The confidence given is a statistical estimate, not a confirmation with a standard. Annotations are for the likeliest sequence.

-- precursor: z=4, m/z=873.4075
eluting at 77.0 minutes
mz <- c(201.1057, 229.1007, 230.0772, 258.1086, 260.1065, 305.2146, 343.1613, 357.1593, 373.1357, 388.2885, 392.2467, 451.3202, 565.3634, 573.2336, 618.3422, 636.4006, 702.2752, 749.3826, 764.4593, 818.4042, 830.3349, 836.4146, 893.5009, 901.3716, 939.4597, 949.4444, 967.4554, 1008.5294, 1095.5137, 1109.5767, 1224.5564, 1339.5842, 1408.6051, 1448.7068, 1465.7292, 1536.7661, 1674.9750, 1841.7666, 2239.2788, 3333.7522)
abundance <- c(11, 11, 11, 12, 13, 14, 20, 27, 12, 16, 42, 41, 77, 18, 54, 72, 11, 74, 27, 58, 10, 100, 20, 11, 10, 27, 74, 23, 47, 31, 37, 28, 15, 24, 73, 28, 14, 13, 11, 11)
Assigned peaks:
m/z 451.32: y1 +K(tmtpro)
m/z 565.36: y2 +N
m/z 636.40: y3 +A
m/z 764.46: y4 +Q
m/z 893.50: y5 +E
m/z 1008.53: y6 +D
m/z 1109.58: y7 +T
m/z 1465.73: y10 +PMQ
m/z 1536.77: y11 +A
m/z 392.25: b1 +(tmtpro)-S
m/z 618.34: b3 +PE
m/z 749.38: b4 +M
m/z 836.41: b5 +S
m/z 967.46: b6 +M
m/z 1095.51: b7 +Q
m/z 1224.56: b8 +E
m/z 1339.58: b9 +D
m/z 1841.77: b13
m/z 1448.71: y10-NH3
m/z 818.40: b5-H2O
m/z 949.44: b6-H2O
m/z 939.46: a6
m/z 201.11: int PM-CO
m/z 229.10: int PM
m/z 230.08: int ND
m/z 258.11: int QE
m/z 260.11: int MQ
m/z 343.16: int IND
m/z 357.16: int PMQ
m/z 373.14: int QED
m/z 573.23: int PMQTD
m/z 702.28: int PMQTDE
m/z 305.21: cleaved tag
ID: (tmtpro)-SPEMSMQEDC(cam)INDIAPMQTDEQANK(tmtpro)
Estimated confidence: very strong, 99%
Monoisotopic mass: 3489.6017 Da | Precursor mass error: -0.2 ppm | Matched intensity: 93%

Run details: Biological source: Rattus norvegicus. Proteins were proteolysed with trypsin. Instrument = Q Exactive HF.